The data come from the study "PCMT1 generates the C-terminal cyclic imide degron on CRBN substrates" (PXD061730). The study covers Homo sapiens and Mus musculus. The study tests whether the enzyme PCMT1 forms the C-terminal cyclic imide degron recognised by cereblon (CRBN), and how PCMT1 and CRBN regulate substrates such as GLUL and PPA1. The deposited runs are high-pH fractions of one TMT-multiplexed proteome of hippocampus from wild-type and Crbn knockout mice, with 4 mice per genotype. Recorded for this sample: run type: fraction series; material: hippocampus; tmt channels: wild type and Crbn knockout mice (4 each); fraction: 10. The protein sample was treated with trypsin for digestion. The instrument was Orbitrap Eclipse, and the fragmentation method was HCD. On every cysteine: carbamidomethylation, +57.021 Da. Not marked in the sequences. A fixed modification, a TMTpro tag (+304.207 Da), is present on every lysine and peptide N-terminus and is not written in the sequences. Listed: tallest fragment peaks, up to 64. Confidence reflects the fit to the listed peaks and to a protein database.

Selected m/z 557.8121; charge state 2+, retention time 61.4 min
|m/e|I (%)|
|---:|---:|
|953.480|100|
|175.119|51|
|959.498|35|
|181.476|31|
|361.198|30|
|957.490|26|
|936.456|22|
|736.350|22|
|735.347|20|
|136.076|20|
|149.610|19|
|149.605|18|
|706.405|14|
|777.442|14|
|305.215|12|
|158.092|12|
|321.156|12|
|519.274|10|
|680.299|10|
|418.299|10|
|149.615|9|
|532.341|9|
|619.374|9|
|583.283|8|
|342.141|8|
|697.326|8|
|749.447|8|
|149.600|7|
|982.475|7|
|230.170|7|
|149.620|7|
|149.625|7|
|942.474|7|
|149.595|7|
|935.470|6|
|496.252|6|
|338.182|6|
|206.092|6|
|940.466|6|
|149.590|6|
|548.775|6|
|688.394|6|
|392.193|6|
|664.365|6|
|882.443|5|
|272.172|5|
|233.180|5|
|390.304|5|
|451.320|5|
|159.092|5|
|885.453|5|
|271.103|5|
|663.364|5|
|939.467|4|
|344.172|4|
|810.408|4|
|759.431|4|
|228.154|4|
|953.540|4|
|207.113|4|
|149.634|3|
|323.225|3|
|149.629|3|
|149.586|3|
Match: INSSAYR
How sure: very high, 99%
Chemical formula: C42[13C]7H80N12[15N]2O15
Error: -0.6 ppm
Share of listed intensity explained: 31%
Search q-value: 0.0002
Measured neutral mass: 1113.610 Da
Assigned peaks: y1 175.119, Y immonium 136.076, b4 706.405, b5 777.442, tag ion 305.215, y1-17 158.092, y2-17 321.156, y6-17 680.299, b1 418.299, b2 532.341, b3 619.374, y5 583.283, y6 697.326, a5 749.447, y4 496.252, y2 338.182, b4-18 688.394, y3-17 392.193, a1 390.304, b5-18 759.431